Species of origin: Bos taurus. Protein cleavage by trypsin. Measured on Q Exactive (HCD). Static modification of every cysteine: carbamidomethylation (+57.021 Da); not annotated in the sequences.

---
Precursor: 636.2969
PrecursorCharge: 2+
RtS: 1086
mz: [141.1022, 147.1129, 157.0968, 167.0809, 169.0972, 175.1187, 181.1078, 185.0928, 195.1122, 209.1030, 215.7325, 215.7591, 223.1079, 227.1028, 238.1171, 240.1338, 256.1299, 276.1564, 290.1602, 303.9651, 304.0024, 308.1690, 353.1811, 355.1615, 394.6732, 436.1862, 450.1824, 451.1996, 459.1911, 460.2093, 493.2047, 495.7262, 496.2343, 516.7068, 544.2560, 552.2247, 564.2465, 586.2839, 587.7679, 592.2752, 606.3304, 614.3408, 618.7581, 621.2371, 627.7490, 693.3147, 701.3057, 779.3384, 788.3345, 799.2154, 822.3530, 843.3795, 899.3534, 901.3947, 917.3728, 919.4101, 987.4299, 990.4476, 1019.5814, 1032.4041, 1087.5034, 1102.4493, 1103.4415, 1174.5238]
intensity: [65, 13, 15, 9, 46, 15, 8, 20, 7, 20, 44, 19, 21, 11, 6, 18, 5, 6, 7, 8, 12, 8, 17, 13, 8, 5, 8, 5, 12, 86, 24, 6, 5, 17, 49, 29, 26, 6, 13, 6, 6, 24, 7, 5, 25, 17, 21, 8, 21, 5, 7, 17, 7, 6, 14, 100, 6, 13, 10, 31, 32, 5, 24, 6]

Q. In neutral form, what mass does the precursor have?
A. M = (m/z − 1.00728) × 2 = 1270.579 Da.

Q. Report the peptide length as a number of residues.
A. Length: 13 residues.

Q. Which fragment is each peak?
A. 157.0968 -> a2+, 167.0809 -> b2-H2O+, 175.1187 -> y1+, 185.0928 -> b2+, 238.1171 -> internal SPA-H2O, 256.1299 -> internal SPA, 353.1811 -> b4+, 451.1996 -> y9-H2O++, 460.2093 -> y9++, 495.7262 -> y10++, 544.2560 -> y11++, 587.7679 -> y12++, 592.2752 -> y6+, 693.3147 -> y7+, 822.3530 -> y8+, 901.3947 -> y9-H2O+, 919.4101 -> y9+, 990.4476 -> y10+, 1087.5034 -> y11+, 1174.5238 -> y12+

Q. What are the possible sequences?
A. PSPAPETSSAGDR
Posterior probability: 0.99

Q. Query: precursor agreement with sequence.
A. The mass error is +0.2 ppm, as the calculated m/z is 636.2968.

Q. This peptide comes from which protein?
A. Pleckstrin homology domain-containing family O member 2 (PLEKHO2, Q32LQ1), residues 209 to 221.

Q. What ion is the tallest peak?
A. The peak at m/z 919.4101 is y9+: the last 9 residues (PETSSAGDR), charge 1+.

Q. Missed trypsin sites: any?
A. None were missed.